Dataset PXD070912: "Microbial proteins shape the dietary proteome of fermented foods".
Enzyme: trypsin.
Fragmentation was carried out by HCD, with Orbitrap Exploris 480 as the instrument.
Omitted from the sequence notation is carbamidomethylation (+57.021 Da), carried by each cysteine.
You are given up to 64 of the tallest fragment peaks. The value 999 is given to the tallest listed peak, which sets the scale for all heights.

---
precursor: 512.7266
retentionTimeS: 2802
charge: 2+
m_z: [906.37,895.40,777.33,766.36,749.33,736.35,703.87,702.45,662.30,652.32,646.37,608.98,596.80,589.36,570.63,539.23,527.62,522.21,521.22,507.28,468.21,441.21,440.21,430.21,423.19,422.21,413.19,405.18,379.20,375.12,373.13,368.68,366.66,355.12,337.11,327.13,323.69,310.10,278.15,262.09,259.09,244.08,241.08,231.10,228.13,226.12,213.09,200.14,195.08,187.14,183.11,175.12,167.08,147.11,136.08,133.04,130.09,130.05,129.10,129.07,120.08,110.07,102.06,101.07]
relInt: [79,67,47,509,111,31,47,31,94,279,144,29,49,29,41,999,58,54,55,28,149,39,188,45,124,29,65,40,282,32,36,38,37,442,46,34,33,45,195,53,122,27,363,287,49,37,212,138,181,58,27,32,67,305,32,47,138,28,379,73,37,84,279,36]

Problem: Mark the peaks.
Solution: y1 = 147.11, y2 = 278.15, y3 = 379.20, y4 = 539.23, y5 = 652.32, y6 = 766.36, y7 = 895.40, b2 = 259.09, b3 = 373.13, y1-H2O = 129.10, y1-NH3 = 130.09, y4-H2O = 521.22, y4-NH3 = 522.21, y6-NH3 = 749.33, b2-H2O = 241.08, b3-H2O = 355.12, b4-H2O = 468.21, a1 = 102.06, a2 = 231.10, int NI-CO = 200.14, int NI = 228.13, int CT-H2O = 244.08, int CT = 262.09, immonium C(cam) = 133.04

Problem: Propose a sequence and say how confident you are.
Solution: EENICTMK
Probability: 0.99